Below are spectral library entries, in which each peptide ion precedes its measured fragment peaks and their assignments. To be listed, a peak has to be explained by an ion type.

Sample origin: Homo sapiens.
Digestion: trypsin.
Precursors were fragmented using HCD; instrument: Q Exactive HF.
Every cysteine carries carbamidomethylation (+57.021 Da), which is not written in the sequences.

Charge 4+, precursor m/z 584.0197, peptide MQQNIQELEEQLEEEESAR
(175.119 | 29) <y1>, (215.141 | 22) <EL-CO internal>, (225.122 | 26) <EL-H2O internal>, (240.098 | 37) <QE-H2O internal>, (241.082 | 67) <EE-H2O internal>, (243.135 | 22) <EL internal>, (246.157 | 23) <y2>, (258.108 | 32) <QE internal>, (259.093 | 34) <EE internal>, (260.106 | 19) <b2>,
(333.188 | 56) <y3>, (372.176 | 27) <ELE internal>, (462.231 | 38) <y4>, (502.208 | 48) <b4>, (591.272 | 67) <y5>, (615.291 | 37) <b5>, (720.315 | 100) <y6>, (849.355 | 79) <y7>, (872.392 | 35) <b7>
Confidence: very high, 99%